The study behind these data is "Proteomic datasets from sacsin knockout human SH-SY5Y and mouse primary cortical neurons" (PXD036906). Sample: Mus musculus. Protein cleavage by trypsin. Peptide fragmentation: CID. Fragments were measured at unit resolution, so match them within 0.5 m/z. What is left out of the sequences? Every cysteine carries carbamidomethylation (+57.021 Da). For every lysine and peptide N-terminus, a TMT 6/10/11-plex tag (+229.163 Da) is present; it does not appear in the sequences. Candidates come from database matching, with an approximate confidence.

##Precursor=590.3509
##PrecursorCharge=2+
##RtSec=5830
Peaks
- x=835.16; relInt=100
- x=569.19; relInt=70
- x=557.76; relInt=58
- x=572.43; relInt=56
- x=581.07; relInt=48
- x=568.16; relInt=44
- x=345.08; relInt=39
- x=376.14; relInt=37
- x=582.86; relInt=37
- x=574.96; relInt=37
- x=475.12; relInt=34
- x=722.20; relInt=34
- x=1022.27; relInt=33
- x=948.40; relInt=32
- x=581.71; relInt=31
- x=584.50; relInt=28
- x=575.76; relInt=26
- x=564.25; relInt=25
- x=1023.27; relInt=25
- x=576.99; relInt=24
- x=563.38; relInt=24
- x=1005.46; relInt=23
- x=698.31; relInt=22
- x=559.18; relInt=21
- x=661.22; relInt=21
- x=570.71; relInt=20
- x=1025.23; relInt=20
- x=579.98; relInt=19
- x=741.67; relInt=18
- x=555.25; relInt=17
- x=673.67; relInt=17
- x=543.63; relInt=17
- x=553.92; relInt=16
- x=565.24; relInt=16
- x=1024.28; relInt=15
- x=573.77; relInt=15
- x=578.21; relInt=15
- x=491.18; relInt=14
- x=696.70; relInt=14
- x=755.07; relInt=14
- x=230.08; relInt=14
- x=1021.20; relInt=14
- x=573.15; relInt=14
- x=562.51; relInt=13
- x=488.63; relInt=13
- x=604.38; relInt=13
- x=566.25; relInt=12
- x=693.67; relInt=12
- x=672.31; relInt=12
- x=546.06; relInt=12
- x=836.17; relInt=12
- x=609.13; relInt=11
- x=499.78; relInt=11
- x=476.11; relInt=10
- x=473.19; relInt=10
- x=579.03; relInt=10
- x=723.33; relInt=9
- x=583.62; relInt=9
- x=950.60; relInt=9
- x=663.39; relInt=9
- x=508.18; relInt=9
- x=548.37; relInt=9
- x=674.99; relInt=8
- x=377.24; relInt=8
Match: DYTLLLGR
Confidence: 0.98
Chemical formula: C51[13C]4H91N12[15N]O15; Precursor error: +0.9 ppm; Cleavages seen: 5 of 7; Species: Mus musculus; Precursor neutral mass: 1178.687 Da; Residues whose order the peaks leave open: D1-Y2
Peak annotations: {"345.08": "y3 or b1", "508.18": "b2", "581.07": "parent-H2O²⁺", "609.13": "b3", "672.31": "y6", "722.20": "b4", "723.33": "b4 13C", "948.40": "b6", "1005.46": "b7"}